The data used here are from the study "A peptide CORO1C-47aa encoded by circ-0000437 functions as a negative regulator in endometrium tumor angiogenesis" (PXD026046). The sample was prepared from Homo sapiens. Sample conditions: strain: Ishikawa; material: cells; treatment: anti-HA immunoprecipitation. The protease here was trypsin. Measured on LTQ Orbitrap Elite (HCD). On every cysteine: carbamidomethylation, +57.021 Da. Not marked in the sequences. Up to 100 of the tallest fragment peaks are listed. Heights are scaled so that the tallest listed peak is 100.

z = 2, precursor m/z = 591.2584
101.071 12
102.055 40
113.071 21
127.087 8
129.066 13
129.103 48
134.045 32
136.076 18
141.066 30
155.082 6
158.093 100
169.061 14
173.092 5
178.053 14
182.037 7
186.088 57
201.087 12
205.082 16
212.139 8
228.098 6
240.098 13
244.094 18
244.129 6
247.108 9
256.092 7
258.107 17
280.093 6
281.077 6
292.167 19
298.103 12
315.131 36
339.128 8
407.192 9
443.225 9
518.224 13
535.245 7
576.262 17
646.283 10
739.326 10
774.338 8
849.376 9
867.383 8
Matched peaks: 134.045 -> y_1 +D | 205.082 -> y_2 +A | 576.262 -> y_5 +KDQ | 739.326 -> y_6 +Y | 867.383 -> y_7 +Q | 186.088 -> b_2 +NA | 315.131 -> b_3 +E | 849.376 -> b_7 | 169.061 -> b_2-NH3 | 298.103 -> b_3-NH3 | 158.093 -> a_2 | 173.092 -> internal AE-CO | 201.087 -> internal AE | 240.098 -> internal EQ-H2O | 244.094 -> internal DQ | 244.129 -> internal KD | 258.107 -> internal EQ | 292.167 -> internal YK | 407.192 -> internal YKD | 443.225 -> internal KDQA | 101.071 -> imm Q | 102.055 -> imm E | 136.076 -> imm Y
Putative IDs:
* NAEQYKDQAD | 99%
Calculated monoisotopic mass: 1180.4996 Da
Backbone bonds with an ion: 7 of 9
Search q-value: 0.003
Organism: Homo sapiens
Specificity: one end was not made by the enzyme